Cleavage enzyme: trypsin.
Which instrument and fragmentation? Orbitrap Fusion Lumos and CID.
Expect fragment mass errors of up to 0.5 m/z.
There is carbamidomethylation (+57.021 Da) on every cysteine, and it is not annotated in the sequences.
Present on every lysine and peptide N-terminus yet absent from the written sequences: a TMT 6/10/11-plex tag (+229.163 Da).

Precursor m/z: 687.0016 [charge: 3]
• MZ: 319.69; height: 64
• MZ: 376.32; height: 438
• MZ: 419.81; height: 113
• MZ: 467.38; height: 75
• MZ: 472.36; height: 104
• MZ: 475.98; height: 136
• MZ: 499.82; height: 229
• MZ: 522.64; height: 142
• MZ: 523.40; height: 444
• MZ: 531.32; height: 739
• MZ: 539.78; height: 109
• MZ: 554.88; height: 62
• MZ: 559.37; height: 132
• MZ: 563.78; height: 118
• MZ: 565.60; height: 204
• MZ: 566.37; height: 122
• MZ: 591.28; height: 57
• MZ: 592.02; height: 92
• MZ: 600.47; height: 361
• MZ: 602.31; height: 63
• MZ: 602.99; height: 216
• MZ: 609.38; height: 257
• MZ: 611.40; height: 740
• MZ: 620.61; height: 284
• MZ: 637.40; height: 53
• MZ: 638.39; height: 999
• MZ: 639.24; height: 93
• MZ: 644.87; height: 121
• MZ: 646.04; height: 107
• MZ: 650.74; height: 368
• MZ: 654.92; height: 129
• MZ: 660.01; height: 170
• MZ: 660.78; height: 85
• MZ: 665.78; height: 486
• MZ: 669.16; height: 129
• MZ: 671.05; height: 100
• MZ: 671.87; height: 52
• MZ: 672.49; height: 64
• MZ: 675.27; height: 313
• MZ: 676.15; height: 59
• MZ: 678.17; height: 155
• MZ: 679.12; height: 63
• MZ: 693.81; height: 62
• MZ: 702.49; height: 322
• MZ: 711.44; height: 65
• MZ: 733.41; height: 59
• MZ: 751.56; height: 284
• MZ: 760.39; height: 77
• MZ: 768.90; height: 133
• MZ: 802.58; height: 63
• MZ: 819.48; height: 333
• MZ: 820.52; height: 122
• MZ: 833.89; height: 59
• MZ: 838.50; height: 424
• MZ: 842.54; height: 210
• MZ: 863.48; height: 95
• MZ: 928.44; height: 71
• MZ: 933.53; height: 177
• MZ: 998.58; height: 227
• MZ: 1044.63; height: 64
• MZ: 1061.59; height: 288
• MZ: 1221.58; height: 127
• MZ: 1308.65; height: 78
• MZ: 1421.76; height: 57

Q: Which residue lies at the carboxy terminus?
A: Residue: lysine (K).

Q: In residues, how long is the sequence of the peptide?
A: Number of residues: 13.

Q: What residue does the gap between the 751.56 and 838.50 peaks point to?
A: The difference is 86.94, which corresponds to serine (S), residue mass 87.03.

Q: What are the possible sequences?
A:
- ELSMENQCSLDM(+15.99)K | firm

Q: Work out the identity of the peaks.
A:
m/z 319.69: y3^2
m/z 376.32: y1
m/z 419.81: y5^2
m/z 467.38: b6^2
m/z 472.36: b2
m/z 499.82: y6^2
m/z 523.40: y2
m/z 531.32: b7^2 or a3
m/z 554.88: y7-18^2
m/z 559.37: b3
m/z 563.78: y7^2
m/z 602.31: b8-18^2
m/z 611.40: b8^2
m/z 638.39: y3
m/z 639.24: y3 13C
m/z 654.92: b9^2
m/z 672.49: b4-18
m/z 702.49: b10-18^2
m/z 711.44: b10^2
m/z 733.41: y4-18
m/z 751.56: y4
m/z 768.90: b11^2
m/z 819.48: b5
m/z 838.50: y5
m/z 842.54: b12^2
m/z 933.53: b6
m/z 998.58: y6
m/z 1044.63: b7-17
m/z 1061.59: b7
m/z 1221.58: b8
m/z 1308.65: b9
m/z 1421.76: b10

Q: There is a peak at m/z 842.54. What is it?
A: m/z 842.54: b12^2, the first 12 residues (ELSMENQCSLDM), charge 2+.

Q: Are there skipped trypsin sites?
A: It has none.

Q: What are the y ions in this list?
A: y1, y2, y3, y4, y5, y6 and y7.